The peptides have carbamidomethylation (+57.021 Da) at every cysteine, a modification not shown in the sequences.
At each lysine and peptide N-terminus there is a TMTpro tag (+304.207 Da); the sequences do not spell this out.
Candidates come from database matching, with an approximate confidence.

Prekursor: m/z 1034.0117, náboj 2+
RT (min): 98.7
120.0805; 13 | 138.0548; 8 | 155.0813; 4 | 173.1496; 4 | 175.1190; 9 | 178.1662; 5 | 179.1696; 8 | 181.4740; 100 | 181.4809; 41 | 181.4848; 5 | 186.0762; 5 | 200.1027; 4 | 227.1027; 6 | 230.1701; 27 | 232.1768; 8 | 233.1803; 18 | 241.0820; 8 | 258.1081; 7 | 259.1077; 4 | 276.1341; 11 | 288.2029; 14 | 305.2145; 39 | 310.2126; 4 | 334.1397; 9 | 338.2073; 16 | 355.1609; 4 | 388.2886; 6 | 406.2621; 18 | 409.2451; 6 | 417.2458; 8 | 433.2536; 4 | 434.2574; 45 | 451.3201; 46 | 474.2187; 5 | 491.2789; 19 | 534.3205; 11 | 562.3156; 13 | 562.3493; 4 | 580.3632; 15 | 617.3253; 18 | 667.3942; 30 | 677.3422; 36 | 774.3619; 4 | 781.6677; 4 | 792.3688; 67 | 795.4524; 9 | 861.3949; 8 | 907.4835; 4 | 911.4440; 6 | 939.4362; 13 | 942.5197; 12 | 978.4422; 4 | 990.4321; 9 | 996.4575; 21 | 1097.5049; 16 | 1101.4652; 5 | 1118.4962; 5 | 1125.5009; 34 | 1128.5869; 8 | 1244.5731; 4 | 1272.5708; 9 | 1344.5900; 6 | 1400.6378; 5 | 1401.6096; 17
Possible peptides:
1) EGADDFGEFQSEK, very high, 99%
Mods: only the fixed ones
Calculated mass: 2066.0090 Da
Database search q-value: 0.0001
Protein match: Synergin gamma (Synrg, Q5SV85)
Protein's organism: Mus musculus
Order not fixed by the main ion series: none
Marked peaks: 451.32 y_1; 580.36 y_2; 667.39 y_3; 795.45 y_4; 942.52 y_5; 1128.59 y_7; 434.26 b_1; 491.28 b_2; 562.32 b_3; 677.34 b_4; 792.37 b_5; 939.44 b_6; 996.46 b_7; 1125.50 b_8; 1272.57 b_9; 1400.64 b_10; 562.35 y_2-H2O; 774.36 b_5-H2O; 978.44 b_7-H2O; 406.26 a_1; 534.32 a_3; 911.44 a_6; 1097.50 a_8; 1244.57 a_9; 276.13 int. FQ; 334.14 int. FGE; 120.08 immonium F; 305.21 whole tag

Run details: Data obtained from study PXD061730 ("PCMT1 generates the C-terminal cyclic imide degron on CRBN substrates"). The study covers Homo sapiens and Mus musculus. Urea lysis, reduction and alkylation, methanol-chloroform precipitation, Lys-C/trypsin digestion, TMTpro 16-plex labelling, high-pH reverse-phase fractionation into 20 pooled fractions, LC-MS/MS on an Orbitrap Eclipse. The sample: run type: fraction series; material: hippocampus; tmt channels: wild type and Crbn knockout mice (4 each); fraction: 7. The digestion used trypsin. Run on Orbitrap Eclipse, fragmented with HCD.